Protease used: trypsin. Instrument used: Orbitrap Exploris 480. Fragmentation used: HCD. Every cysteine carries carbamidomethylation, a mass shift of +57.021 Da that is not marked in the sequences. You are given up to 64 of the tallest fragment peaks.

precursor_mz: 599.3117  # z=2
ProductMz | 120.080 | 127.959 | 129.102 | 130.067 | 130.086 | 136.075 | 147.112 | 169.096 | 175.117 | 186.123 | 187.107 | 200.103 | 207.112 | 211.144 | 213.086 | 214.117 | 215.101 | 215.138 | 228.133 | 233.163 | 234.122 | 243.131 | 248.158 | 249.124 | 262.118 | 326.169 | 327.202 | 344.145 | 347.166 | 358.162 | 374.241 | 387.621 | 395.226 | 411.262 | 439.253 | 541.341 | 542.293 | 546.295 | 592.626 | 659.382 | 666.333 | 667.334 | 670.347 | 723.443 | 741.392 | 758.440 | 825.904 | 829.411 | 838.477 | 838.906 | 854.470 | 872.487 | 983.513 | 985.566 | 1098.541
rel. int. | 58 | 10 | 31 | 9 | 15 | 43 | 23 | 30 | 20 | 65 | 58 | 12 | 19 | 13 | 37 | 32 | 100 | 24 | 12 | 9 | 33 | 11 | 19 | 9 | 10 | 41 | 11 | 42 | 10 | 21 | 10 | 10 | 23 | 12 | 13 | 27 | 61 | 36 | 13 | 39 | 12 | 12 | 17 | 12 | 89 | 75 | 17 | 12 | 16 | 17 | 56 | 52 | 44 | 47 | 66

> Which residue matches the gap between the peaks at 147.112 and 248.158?
The match is threonine (T): gap 101.046, residue mass 101.048.

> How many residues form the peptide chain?
The peptide has 10 residues.

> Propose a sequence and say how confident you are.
{"VDELAQFFTK": "99%"}

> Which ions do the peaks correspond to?
120.080 imm(F), 129.102 y1-H2O, 130.086 y1-NH3, 147.112 y1, 187.107 a2, 200.103 internal AQ, 215.101 b2, 215.138 internal EL-CO, 243.131 internal EL, 248.158 y2, 344.145 b3, 395.226 y3, 542.293 y4, 670.347 y5, 741.392 y6, 854.470 y7, 983.513 y8, 1098.541 y9

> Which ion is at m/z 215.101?
The signal at m/z 215.101 corresponds to b2, namely the first 2 residues (VD), charge 1+.

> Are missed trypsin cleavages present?
No, none.

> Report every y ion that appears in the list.
y1, y2, y3, y4, y5, y6, y7, y8 and y9.

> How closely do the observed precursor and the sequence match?
Taking 599.3111 as the calculated m/z, the error equals +0.9 ppm.